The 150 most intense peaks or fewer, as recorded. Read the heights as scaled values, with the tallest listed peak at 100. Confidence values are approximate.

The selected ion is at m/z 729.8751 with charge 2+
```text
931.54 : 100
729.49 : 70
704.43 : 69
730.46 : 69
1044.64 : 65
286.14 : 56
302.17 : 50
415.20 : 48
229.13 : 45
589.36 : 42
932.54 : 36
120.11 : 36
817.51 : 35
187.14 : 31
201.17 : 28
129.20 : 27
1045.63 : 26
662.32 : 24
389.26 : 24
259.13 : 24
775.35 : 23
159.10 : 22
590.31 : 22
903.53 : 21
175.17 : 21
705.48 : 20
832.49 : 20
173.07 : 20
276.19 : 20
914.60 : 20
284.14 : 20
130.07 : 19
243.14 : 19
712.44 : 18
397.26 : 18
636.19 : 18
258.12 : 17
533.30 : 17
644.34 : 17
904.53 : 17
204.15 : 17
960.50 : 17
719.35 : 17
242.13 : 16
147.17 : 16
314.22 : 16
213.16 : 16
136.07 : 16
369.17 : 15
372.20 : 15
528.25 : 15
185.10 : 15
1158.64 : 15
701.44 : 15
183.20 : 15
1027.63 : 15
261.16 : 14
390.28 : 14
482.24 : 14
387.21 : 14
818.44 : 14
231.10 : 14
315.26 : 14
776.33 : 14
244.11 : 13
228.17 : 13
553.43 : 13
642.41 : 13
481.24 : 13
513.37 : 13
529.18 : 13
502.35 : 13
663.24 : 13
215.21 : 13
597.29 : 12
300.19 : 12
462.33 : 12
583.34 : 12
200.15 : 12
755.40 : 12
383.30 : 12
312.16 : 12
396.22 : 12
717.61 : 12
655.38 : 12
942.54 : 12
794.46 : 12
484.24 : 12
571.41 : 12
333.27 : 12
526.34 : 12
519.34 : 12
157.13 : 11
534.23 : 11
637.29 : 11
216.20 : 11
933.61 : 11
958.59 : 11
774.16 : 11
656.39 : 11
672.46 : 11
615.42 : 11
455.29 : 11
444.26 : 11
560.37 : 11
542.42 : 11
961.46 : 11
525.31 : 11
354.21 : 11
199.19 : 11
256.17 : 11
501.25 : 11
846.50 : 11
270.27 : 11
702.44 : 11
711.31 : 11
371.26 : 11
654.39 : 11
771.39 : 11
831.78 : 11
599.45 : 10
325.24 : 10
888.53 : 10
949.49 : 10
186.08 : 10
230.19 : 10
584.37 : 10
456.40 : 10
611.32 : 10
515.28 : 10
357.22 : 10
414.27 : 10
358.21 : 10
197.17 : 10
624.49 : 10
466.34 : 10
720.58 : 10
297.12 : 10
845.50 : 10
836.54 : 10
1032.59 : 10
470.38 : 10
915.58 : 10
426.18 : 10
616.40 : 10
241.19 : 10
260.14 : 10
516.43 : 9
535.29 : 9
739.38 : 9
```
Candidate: (ac)-ADGELNIDSIITR 99%
Modified residues: acetylation on the N-terminus
Share of listed intensity explained: 30%
Source protein: Serine/threonine-protein phosphatase (A0A913XJA3)
Residues: 2-14
Taxon: Exaiptasia diaphana
Peaks accounted for:
y1-H2O 157.13
y1 175.17
a2 201.17
b2 229.13
a3 258.12
y2-NH3 259.13
y2 276.19
b3 286.14
y3-H2O 371.26
a4 387.21
y3 389.26
b4 415.20
y4 502.35
b5 528.25
y5-H2O 571.41
y5 589.36
y6 704.43
y6 isotope 705.48
b7 755.40
y7 817.51
y7 isotope 818.44
y8 931.54
y8 isotope 932.54
y9 1044.64
y9 isotope 1045.63

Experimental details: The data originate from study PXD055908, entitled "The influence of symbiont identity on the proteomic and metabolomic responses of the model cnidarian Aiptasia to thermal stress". In terms of species, the sample is from Exaiptasia diaphana. Digestion: trypsin. Note that the data were acquired on Orbitrap Fusion Lumos with HCD fragmentation. Fragments were measured at unit resolution, so match them within 0.5 m/z.